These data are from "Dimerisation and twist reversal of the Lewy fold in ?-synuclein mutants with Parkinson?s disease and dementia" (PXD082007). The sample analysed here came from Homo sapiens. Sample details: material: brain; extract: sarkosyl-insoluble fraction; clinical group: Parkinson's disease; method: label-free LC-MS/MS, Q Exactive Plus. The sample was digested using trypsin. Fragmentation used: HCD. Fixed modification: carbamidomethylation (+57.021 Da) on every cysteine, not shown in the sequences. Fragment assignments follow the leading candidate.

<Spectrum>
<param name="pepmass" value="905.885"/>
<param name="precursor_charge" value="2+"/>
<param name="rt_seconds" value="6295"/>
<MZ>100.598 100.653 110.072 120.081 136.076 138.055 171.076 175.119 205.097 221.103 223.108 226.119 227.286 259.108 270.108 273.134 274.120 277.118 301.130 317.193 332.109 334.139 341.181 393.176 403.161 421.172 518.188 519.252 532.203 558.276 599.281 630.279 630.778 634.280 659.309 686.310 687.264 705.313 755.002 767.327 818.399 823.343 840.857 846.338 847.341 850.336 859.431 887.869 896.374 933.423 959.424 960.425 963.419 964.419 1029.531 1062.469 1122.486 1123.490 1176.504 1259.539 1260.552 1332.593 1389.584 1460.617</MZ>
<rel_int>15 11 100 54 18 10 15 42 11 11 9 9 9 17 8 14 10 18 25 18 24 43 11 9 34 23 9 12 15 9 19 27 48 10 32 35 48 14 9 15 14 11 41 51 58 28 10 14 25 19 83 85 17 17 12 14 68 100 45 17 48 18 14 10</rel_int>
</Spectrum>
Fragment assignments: 317.193 is y3, 519.252 is y5, 634.280 is y6, 705.313 is y7, 818.399 is y8, 933.423 is y9, 1062.469 is y10, 1176.504 is y11, 1332.593 is y13, 332.109 is b3, 518.188 is b5-H2O, 120.081 is imm F
Putative IDs:
1) SEDFGVNEDLADSDARA (prob. 90%)
PTMs: none | Formula: C73H111N21O33 | Calculated mass: 1809.7653 Da | Explained intensity: 15% | Precursor neutral mass: 1809.755 Da | Termini: one end was not made by the enzyme